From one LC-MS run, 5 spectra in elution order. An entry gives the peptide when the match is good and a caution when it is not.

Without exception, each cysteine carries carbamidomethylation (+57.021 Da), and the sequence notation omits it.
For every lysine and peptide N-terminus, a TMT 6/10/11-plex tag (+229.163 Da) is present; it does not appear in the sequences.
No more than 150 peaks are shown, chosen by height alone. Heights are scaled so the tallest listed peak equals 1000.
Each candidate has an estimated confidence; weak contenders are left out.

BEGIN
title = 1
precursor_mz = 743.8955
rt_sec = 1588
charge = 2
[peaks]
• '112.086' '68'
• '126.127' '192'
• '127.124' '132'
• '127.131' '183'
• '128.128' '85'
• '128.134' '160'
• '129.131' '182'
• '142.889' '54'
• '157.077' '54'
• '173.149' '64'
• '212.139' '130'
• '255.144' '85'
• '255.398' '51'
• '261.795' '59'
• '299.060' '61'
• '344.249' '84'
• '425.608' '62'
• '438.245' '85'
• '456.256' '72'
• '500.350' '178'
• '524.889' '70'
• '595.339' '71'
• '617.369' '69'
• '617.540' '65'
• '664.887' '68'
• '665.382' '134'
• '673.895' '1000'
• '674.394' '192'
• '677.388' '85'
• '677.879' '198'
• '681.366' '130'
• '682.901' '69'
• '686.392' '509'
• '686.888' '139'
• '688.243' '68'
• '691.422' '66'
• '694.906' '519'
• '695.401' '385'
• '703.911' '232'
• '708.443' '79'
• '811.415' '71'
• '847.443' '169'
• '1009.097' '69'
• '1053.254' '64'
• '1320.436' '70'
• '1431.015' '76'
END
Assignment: not identified

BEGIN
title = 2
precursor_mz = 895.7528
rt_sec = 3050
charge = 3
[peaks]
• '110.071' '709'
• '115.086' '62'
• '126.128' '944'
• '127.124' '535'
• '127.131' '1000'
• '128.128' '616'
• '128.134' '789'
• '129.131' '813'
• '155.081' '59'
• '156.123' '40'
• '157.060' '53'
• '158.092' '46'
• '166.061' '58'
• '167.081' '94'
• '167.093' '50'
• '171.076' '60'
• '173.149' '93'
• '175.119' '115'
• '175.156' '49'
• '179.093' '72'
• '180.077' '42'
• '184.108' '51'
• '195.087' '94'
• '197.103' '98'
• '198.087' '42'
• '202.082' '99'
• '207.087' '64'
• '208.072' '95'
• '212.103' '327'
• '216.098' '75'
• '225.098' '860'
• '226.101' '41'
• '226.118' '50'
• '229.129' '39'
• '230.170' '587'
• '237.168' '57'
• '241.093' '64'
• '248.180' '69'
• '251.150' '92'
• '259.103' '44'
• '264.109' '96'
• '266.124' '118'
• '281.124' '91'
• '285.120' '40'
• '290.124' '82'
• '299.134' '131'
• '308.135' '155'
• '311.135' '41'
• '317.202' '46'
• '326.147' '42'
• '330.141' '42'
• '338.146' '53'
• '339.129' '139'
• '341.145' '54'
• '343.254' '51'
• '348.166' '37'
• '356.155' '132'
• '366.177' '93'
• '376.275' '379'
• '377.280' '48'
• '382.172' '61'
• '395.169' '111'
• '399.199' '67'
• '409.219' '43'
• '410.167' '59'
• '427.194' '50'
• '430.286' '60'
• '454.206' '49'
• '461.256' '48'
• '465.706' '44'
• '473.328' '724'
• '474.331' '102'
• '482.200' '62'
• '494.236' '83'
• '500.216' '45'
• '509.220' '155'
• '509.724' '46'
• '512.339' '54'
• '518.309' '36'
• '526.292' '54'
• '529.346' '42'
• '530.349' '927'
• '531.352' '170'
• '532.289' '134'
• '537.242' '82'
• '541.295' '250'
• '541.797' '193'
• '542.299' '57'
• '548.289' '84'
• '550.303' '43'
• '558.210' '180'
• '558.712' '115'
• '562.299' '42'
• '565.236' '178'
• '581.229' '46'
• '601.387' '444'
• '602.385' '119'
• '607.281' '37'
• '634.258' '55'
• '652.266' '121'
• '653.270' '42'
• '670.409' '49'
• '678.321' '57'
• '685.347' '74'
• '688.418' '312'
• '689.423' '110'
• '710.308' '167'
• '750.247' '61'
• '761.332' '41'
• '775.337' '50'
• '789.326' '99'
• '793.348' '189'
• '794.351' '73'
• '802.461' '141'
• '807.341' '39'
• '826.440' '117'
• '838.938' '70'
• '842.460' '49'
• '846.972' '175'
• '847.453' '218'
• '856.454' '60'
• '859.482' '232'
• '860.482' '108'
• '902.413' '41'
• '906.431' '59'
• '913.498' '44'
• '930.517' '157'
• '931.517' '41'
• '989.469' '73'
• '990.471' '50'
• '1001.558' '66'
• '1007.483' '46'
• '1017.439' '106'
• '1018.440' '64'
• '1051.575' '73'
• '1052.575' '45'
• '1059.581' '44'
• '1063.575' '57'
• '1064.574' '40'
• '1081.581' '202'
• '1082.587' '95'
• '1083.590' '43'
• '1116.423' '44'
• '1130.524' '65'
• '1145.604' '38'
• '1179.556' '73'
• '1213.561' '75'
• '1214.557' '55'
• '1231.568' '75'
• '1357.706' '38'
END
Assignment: not identified

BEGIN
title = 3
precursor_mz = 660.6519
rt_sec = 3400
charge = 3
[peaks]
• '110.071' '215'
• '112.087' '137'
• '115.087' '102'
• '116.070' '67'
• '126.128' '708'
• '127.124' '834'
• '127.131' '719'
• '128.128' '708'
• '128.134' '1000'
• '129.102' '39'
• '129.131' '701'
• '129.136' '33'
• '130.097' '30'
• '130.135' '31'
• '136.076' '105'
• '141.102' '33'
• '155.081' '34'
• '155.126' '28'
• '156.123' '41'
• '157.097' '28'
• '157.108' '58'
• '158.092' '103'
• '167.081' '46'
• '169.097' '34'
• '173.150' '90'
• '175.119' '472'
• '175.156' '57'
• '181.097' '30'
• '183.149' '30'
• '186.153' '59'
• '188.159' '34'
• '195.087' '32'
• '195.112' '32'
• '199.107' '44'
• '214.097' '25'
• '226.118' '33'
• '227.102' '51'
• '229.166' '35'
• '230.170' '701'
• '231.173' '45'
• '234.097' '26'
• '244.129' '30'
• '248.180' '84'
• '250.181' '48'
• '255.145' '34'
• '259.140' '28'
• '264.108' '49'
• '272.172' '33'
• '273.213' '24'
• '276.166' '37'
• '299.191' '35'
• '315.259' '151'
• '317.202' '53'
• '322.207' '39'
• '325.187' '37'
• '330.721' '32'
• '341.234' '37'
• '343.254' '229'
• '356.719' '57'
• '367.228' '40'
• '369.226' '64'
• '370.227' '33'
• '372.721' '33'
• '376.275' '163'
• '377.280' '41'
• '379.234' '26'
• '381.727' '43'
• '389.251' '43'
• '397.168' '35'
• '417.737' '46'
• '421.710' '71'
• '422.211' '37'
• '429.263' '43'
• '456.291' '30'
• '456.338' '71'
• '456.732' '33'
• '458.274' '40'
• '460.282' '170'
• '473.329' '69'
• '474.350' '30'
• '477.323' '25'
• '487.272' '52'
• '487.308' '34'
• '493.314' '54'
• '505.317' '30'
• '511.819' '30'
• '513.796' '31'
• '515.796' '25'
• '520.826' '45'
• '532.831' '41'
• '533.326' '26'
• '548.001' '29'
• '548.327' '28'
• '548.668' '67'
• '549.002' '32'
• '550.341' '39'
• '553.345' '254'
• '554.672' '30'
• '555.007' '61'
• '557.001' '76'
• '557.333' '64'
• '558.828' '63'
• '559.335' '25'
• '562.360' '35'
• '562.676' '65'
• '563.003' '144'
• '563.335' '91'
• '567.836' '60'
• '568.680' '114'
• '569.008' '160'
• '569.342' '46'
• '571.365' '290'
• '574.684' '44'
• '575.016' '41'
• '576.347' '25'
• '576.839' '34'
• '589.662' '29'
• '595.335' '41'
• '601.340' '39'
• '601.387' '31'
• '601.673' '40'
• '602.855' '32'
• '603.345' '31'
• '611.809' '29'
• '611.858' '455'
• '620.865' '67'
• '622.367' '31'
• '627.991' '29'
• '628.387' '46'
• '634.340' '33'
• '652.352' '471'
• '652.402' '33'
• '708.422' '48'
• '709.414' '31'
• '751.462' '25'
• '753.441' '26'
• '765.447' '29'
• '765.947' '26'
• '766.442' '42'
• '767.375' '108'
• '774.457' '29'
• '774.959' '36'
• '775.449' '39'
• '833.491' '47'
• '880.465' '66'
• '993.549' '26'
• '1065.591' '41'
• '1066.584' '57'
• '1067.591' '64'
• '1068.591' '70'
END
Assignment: unidentified

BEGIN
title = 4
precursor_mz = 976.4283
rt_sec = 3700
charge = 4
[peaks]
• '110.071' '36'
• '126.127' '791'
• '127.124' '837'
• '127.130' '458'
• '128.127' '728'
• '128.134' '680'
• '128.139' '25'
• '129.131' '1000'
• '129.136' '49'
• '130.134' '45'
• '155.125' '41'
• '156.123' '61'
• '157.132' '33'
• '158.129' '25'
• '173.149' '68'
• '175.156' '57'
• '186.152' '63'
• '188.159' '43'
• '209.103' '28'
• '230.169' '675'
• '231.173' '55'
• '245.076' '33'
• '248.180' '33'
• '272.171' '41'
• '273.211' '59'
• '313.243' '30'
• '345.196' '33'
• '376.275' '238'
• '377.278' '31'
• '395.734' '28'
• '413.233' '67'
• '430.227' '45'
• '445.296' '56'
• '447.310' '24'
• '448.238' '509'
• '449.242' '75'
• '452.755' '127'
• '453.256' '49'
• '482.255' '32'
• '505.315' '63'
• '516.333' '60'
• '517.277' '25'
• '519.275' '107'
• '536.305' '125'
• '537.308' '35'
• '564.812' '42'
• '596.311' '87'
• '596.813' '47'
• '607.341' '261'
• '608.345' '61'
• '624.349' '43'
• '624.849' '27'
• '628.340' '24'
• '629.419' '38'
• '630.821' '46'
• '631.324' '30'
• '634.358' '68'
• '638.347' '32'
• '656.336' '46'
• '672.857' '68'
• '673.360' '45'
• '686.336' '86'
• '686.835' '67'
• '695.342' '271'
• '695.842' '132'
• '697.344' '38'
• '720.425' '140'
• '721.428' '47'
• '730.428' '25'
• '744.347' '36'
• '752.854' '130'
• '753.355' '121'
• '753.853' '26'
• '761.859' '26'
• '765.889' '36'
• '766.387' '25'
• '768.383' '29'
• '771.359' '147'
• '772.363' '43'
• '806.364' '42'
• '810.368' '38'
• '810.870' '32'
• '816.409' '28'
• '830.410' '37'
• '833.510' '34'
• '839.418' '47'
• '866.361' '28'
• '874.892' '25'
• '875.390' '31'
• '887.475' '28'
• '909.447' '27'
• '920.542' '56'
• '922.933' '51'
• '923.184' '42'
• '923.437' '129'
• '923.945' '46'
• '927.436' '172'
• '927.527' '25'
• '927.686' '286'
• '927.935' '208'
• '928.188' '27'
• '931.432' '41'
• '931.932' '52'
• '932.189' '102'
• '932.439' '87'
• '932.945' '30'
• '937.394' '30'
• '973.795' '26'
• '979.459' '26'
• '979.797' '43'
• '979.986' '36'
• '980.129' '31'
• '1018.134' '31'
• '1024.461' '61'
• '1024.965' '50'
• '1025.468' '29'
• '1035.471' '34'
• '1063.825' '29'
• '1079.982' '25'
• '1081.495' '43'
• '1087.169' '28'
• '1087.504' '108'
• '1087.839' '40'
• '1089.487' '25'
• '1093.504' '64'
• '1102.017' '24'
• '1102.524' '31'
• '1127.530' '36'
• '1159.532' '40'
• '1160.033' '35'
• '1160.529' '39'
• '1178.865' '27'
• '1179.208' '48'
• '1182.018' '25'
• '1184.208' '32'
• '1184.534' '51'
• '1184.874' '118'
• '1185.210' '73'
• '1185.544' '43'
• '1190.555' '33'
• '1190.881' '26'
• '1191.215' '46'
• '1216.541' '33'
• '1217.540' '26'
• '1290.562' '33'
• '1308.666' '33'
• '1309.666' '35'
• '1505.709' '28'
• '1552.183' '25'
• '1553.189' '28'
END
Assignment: none found

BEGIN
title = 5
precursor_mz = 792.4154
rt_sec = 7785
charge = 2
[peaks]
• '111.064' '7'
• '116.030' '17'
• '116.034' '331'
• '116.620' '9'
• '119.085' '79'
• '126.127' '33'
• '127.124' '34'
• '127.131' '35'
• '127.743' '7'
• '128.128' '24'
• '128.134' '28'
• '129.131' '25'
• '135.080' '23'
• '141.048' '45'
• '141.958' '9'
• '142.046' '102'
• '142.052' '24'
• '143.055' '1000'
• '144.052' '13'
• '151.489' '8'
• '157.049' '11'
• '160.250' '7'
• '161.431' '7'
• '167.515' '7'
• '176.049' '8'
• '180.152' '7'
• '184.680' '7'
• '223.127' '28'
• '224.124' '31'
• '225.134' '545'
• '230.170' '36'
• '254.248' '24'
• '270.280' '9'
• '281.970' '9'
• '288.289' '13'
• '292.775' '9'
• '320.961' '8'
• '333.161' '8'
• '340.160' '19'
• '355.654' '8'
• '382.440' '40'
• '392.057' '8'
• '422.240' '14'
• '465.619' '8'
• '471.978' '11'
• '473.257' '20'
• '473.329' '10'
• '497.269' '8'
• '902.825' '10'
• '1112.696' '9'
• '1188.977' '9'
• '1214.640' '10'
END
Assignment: ENY(+79.97)GLPQPK (0.30)
Ion assignments: reporter ion (126.127), reporter ion (127.124), reporter ion (127.131), reporter ion (128.128), reporter ion (128.134), reporter ion (129.131), intact tag (230.170), b2 (473.257), y2 (473.329)

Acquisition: The sample was prepared from Homo sapiens. Recorded for this sample: material: biliary tract cancer cells; strain: KKU-100; time: 15 min; extract: Fe(III)-IMAC phosphopeptide enrichment. The digest was prepared with trypsin. Data were collected on Q Exactive.